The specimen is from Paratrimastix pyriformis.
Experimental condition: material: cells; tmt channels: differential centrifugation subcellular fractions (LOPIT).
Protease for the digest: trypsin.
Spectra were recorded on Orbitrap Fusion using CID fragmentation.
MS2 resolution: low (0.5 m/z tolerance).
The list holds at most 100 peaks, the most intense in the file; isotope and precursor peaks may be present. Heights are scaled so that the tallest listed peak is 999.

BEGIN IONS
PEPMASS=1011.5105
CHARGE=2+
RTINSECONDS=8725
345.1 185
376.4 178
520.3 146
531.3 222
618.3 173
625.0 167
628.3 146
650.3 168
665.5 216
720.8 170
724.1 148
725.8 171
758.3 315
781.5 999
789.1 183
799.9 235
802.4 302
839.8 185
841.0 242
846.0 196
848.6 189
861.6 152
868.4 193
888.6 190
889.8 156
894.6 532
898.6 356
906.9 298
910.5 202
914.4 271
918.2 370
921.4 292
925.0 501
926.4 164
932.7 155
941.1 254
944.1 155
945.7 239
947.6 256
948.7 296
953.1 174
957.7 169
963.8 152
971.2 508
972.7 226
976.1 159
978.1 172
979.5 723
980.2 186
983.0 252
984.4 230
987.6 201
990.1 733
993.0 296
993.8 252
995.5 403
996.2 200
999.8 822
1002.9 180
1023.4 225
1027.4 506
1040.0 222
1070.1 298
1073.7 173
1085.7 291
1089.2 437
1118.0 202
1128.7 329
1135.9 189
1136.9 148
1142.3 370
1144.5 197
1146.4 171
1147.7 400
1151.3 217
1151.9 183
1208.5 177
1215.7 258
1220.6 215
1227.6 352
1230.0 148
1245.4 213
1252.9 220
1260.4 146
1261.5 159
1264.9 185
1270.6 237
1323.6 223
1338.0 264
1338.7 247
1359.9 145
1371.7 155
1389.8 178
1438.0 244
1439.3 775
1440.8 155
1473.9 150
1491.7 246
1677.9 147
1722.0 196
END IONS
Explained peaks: 345.1 (y3), 531.3 (y5), 758.3 (b6), 781.5 (y7), 894.6 (y8), 1491.7 (b12), 1677.9 (b14)
Matches:
  (+42.01)-SELEQELQELHIADAVR (90%)
Modifications: acetylation on the N-terminus; Calculated mass: 2021.0065 Da; Explained intensity: 10%; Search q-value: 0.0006; Protein match: Uncharacterized protein (PAPYR_3383, A0ABQ8UQ05); Position in protein: 2-18; Taxon: Paratrimastix pyriformis; Neutral mass: 2021.006 Da; Order taken from the database: S1-E6, L7-E9, H11-I12, A13-D14, A15-R17